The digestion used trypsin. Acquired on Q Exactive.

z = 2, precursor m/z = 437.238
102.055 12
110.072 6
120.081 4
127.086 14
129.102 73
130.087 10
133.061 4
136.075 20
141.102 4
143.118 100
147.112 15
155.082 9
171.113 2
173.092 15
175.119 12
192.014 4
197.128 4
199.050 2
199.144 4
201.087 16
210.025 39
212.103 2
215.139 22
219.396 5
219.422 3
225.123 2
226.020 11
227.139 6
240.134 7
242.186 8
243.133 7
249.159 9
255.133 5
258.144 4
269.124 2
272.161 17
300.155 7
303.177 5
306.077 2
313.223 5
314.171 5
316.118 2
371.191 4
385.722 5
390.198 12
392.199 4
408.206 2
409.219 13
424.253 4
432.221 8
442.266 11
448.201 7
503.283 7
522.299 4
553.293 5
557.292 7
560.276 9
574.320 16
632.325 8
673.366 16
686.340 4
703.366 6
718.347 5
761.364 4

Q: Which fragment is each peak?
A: 147.112 = y(1), 390.198 = y(3), 503.283 = y(4), 574.320 = y(5), 703.366 = y(6), 171.113 = b(1), 300.155 = b(2), 371.191 = b(3), 129.102 = y(1)-H2O, 130.087 = y(1)-NH3, 258.144 = y(2)-H2O, 557.292 = y(5)-NH3, 686.340 = y(6)-NH3, 143.118 = a(1), 272.161 = a(2), 314.171 = int. EAL, 102.055 = immonium E

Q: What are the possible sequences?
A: (cam)-IEALNEK (prob. 85%) / other (prob. 15%)

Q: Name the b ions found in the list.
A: b1, b2 and b3.

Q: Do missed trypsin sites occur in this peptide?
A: None.